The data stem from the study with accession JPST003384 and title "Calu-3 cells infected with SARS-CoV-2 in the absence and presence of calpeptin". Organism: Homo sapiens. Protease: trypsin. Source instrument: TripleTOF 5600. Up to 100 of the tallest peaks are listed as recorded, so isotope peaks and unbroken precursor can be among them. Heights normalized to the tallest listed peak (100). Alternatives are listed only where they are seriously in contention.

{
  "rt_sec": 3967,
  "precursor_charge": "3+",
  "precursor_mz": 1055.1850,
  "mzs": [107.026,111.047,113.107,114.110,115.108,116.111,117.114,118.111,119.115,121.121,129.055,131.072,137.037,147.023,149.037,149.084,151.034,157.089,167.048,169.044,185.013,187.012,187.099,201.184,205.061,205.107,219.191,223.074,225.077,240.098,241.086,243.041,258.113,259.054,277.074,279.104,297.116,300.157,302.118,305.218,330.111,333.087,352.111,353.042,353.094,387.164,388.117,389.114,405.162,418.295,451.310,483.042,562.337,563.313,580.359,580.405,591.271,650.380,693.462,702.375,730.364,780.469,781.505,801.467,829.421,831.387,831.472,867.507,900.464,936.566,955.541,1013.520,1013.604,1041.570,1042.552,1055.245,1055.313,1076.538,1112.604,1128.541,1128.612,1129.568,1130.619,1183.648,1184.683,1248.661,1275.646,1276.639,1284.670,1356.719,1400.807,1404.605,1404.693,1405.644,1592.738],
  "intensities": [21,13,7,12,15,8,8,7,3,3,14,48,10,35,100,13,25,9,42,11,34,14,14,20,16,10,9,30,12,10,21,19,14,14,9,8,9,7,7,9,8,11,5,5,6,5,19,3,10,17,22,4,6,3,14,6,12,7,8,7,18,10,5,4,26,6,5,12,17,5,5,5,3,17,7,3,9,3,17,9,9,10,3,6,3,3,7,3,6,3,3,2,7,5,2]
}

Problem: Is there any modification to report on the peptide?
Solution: Yes, list an iTRAQ 8-plex tag on the N-terminus, methylthio (MMTS) blocking on C2, oxidation on M12 and an iTRAQ 8-plex tag on K23.

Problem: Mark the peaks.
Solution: 451.310 -> y(1) +K(+304.21) | 580.359 -> y(2) +E | 780.469 -> y(4) +SL | 867.507 -> y(5) +S | 1041.570 -> y(7) +SS | 1112.604 -> y(8) +A | 1183.648 -> y(9) +A | 1284.670 -> y(10) +T | 418.295 -> b(1) +(+304.21)-L | 730.364 -> b(3) +C(+45.99)Y | 829.421 -> b(4) +V | 900.464 -> b(5) +A | 1275.646 -> b(8) +LDF | 1404.693 -> b(9) +E | 702.375 -> a(3) | 113.107 -> reporter ion | 114.110 -> reporter ion | 115.108 -> reporter ion | 116.111 -> reporter ion | 117.114 -> reporter ion | 118.111 -> reporter ion | 119.115 -> reporter ion | 121.121 -> reporter ion | 1276.639 -> b(8) iso1

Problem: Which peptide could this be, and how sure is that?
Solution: (+304.21)-LC(+45.99)YVALDFEQEM(+15.99)ATAASSSSLEK(+304.21) - secure

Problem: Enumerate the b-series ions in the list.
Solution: b1, b3, b4, b5, b8 and b9.

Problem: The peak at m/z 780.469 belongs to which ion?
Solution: At m/z 780.469: y(4), corresponding to the last 4 residues (SLEK), charge 1+.

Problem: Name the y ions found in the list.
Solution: y1, y2, y4, y5, y7, y8, y9 and y10.